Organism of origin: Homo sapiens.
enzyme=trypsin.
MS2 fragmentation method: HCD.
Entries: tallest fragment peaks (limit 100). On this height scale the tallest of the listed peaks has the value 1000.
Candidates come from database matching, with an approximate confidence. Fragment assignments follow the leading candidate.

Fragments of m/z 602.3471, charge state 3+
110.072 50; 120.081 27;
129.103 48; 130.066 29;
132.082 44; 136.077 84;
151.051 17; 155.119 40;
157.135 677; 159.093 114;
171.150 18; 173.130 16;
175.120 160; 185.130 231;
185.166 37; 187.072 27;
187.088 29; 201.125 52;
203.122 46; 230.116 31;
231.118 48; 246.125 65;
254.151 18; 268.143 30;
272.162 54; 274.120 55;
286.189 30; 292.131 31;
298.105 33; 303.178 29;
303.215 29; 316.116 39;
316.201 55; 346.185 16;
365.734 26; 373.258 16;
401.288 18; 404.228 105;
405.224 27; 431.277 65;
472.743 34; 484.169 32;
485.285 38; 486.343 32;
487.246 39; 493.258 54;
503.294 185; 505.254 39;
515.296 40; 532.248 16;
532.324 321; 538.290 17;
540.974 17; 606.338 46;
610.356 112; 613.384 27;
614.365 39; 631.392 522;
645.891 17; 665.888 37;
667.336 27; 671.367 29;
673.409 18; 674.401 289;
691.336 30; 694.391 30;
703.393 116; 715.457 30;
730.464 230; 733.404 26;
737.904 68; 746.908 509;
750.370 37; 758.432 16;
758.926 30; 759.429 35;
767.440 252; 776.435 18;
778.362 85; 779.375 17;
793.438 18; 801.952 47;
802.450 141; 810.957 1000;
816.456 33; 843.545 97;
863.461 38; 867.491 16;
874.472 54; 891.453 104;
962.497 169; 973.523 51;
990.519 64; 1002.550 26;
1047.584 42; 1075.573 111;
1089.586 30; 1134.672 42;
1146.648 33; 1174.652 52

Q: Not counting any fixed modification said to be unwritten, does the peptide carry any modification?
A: No modification to report.

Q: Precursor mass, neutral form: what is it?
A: It comes to 1804.019 Da, via (m/z − 1.00728) × 3.

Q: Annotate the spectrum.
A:
ion	m/z
y2 +RK	303.22
y3 +Q	431.28
y4 +T	532.32
y5 +V	631.39
y5²⁺	316.20
y6 +V	730.46
y6²⁺	365.73
y7 +L	843.55
y9 +YQ	1134.67
y10²⁺ +R	645.89
y11²⁺ +G	674.40
y12²⁺ +W	767.44
y13²⁺ +S	810.96
y13³⁺	540.97
y14²⁺ +L	867.49
b2 +AL	185.13
b3 +S	272.16
b6 +WGR	671.37
b8 +YQ	962.50
b9 +L	1075.57
b9²⁺	538.29
b10 +V	1174.65
y1-H2O	129.10
y2-NH3	286.19
y4-NH3	515.30
y5-H2O	613.38
y5-NH3	614.37
y11-NH3²⁺	665.89
y12-H2O²⁺	758.43
y12-NH3²⁺	758.93
y13-H2O²⁺	801.95
y13-NH3²⁺	802.45
b3-H2O	254.15
b8-H2O²⁺	472.74
a2	157.14
a9	1047.58
a10	1146.65
int LS-CO	173.13
int LS	201.13
int TQ	230.12
int SW-CO	246.13
int SW	274.12
int YQ	292.13
int VTQR	485.29
int SWGR	487.25
int GRYQ	505.25
Y immonium	136.08
W immonium	159.09
y12-NH3²⁺ isotope	759.43

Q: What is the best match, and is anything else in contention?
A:
- ALSWGRYQLVVTQRK | 0.99